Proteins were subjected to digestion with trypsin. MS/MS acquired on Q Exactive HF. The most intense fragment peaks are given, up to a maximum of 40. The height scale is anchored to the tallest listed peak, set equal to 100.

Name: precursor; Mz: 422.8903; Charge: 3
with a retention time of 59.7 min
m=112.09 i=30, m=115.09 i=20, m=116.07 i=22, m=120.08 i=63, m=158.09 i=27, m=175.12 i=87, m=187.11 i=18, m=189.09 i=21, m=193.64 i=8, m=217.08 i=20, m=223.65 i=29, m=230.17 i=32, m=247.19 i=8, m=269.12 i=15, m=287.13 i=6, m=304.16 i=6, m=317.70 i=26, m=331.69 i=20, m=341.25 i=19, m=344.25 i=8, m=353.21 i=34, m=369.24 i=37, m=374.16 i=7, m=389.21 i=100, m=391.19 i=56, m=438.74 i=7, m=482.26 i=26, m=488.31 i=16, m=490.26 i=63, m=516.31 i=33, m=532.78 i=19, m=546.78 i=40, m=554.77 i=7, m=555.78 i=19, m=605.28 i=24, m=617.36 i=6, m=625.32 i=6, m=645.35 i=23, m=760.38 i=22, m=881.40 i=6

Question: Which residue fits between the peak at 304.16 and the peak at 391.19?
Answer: The gap amounts to 87.03; the matching residue is serine (S) at residue mass 87.03.

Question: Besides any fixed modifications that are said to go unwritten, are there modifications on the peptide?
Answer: Yes, the peptide has a TMT 6/10/11-plex tag on the N-terminus.

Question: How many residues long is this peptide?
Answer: Peptide length = 8 residues.

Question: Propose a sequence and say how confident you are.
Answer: (tmt)-RFEDVSER (confidence 0.99)

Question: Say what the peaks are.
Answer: imm R-NH3 = 112.09 | imm F = 120.08 | y1-NH3 = 158.09 | y1 = 175.12 | int VS = 187.11 | int SE-CO = 189.09 | b1(2+) = 193.64 | int SE = 217.08 | whole tag = 230.17 | y2-NH3 = 287.13 | y2 = 304.16 | b3(2+) = 331.69 | y3-NH3 = 374.16 | b4(2+) = 389.21 | y3 = 391.19 | b5(2+) = 438.74 | b6(2+) = 482.26 | y4 = 490.26 | b2-NH3 = 516.31 | b7(2+) = 546.78 | y5 = 605.28 | b3-NH3 = 645.35 | b4-NH3 = 760.38 | y7 = 881.40